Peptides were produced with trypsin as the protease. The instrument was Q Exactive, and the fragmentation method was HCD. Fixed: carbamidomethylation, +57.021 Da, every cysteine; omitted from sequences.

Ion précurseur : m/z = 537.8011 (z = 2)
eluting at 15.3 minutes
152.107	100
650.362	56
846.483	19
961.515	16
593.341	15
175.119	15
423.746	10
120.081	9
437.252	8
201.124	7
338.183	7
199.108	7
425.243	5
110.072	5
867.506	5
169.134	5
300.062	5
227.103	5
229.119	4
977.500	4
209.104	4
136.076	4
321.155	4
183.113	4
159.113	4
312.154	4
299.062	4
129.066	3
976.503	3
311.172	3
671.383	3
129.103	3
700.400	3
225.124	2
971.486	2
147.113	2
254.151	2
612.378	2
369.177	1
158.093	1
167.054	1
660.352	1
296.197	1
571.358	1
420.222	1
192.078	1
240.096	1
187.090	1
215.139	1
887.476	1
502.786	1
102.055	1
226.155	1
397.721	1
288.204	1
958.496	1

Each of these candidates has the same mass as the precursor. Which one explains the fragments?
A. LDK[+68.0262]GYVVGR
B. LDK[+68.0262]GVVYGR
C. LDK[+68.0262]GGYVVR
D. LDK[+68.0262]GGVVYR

Answer: D
b and y ions that find a matching peak: 8 for A, 8 for B, 8 for C and 10 for D.

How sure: very strong
Fragment assignments: y1 = 175.119 | y2 = 338.183 | y3 = 437.252 | y5 = 593.341 | y6 = 650.362 | y7 = 846.483 | y7^2 = 423.746 | y8 = 961.515 | b2 = 229.119 | b3 = 425.243 | y1-NH3 = 158.093 | y2-NH3 = 321.155 | y3-NH3 = 420.222 | a2 = 201.124 | internal K[+68.0262]G-CO = 226.155 | internal K[+68.0262]G = 254.151 | internal K[+68.0262]GG = 311.172 | internal DK[+68.0262] = 312.154 | internal DK[+68.0262]G = 369.177 | Y immonium = 136.076